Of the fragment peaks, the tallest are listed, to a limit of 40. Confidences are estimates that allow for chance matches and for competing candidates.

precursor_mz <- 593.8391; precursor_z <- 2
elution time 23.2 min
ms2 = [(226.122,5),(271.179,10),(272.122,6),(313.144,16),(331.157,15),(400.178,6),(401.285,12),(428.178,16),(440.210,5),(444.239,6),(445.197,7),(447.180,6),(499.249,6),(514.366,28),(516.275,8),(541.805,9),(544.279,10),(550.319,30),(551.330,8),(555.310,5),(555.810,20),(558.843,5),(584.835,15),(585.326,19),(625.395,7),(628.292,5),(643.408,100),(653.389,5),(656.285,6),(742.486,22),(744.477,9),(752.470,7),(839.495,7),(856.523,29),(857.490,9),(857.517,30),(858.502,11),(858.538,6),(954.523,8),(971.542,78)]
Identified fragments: 271.179 = y2-NH3, 313.144 = b3-H2O, 331.157 = b3, 401.285 = y3, 428.178 = b4-NH3, 445.197 = b4, 514.366 = y4, 516.275 = a5, 541.805 = y9-NH3++, 544.279 = b5, 550.319 = y9++, 584.835 = precursor-H2O++, 585.326 = precursor-NH3++, 625.395 = y5-H2O, 643.408 = y5, 656.285 = b6-NH3, 742.486 = y6, 839.495 = y7-NH3, 856.523 = y7, 954.523 = y8-NH3, 971.542 = y8
Possible sequences:
1) SKDNVELILR | 0.99
Modified residues: none | Calculated mass: 1185.6717 Da | Mass error: -6.8 ppm | Backbone bonds with an ion: 7 of 9 | From protein: ARF GTPase-activating protein GIT2 (Git2, Q66H91) | Residues: 365-374 | Organism: Rattus norvegicus | Observed mass: 1185.664 Da

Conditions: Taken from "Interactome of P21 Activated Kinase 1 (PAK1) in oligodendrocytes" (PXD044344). The sample under study is from Rattus norvegicus. Digestion of the proteins employed trypsin. Measured on timsTOF Pro.